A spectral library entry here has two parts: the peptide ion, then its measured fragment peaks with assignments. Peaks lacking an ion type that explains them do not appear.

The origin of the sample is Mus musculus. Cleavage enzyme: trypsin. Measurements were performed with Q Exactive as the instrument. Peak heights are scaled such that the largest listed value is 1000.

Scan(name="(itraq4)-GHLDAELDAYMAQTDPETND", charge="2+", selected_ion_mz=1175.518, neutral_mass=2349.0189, masses=[104.053, 136.076, 185.092, 199.108, 200.103, 213.087, 216.098, 227.103, 231.061, 248.088, 310.140, 311.194, 328.150, 332.109, 339.190, 342.129, 349.135, 424.278, 442.193, 443.178, 452.274, 557.221, 558.202, 567.302, 575.231, 638.338, 739.386, 767.380, 880.465, 995.492, 1066.529, 1229.596], heights=[109, 302, 126, 415, 120, 255, 327, 1000, 107, 126, 232, 146, 404, 150, 498, 157, 291, 138, 178, 107, 423, 268, 324, 985, 501, 369, 122, 759, 210, 628, 447, 157], ion=["imm(M)", "imm(Y)", "internal DP-CO", "internal PE-CO", "internal AQ", "internal DP", "internal TN", "internal PE", "y2-NH3", "y2", "internal PET-H2O", "a2", "internal PET", "y3-NH3", "b2", "internal DPE", "y3", "a3", "internal QTDP", "internal TDPE", "b3", "y5-H2O", "y5-NH3", "b4", "y5", "b5", "a6", "b6", "b7", "b8", "b9", "b10"])
Posterior probability: 99%

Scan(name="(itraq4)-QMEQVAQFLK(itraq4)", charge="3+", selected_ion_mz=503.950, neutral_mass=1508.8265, masses=[101.071, 120.081, 273.169, 291.214, 404.301, 533.252, 551.370, 661.309], heights=[173, 410, 105, 980, 641, 578, 190, 1000], ion=["imm(Q)", "imm(F)", "b1", "y1", "y2", "b3", "y3", "b4"])
Posterior probability: 99%

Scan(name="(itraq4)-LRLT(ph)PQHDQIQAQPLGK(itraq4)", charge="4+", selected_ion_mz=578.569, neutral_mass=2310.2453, masses=[101.071, 110.072, 145.109, 279.691, 291.216, 305.713, 348.236, 438.554, 461.321, 544.313, 558.373, 593.298, 608.340, 610.419, 685.364], heights=[770, 595, 183, 212, 585, 560, 1000, 485, 485, 169, 999, 219, 512, 806, 158], ion=["imm(Q)", "imm(H)", "intact tag", "y4^2", "y1", "b4-H3PO4^2", "y2", "b9^3", "y3", "b8-H3PO4^2", "y4", "b8^2", "b9-H3PO4^2", "b4-H3PO4", "y16^3"])
Posterior probability: 99%

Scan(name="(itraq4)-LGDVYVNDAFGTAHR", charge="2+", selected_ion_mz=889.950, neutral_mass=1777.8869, masses=[110.072, 120.081, 136.076, 145.109, 158.092, 175.119, 230.199, 258.193, 295.151, 312.177, 430.242, 501.318, 529.310, 541.284, 664.377, 688.351, 692.375, 759.389, 988.457, 1087.522, 1250.592, 1251.595, 1349.656, 1350.653, 1521.697], heights=[301, 91, 46, 254, 23, 332, 64, 74, 58, 54, 1000, 22, 290, 56, 57, 53, 87, 308, 108, 77, 83, 86, 66, 67, 49], ion=["imm(H)", "imm(F)", "imm(Y)", "intact tag", "y1-NH3", "y1", "a1", "b1", "y2-NH3", "y2", "b3", "a4", "b4", "y5", "a5", "y6", "b5", "y7", "y9", "y10", "y11", "y11 iso1", "y12", "y12 iso1", "y14"])
Posterior probability: 99%

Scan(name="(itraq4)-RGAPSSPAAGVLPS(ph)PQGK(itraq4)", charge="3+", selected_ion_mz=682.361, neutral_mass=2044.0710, masses=[112.087, 145.109, 291.215, 321.689, 348.236, 434.741, 459.268, 470.261, 498.772, 573.350, 649.701, 700.384, 739.422, 996.536], heights=[303, 661, 579, 258, 684, 547, 221, 383, 645, 653, 1000, 244, 441, 473], ion=["imm(R-NH3)", "intact tag", "y1", "y5-H3PO4^2", "y2", "b8^2", "y3-NH3", "b9^2", "b10^2", "y4", "p-H3PO4^3", "b6", "y6-H3PO4", "b10"])
Posterior probability: 99%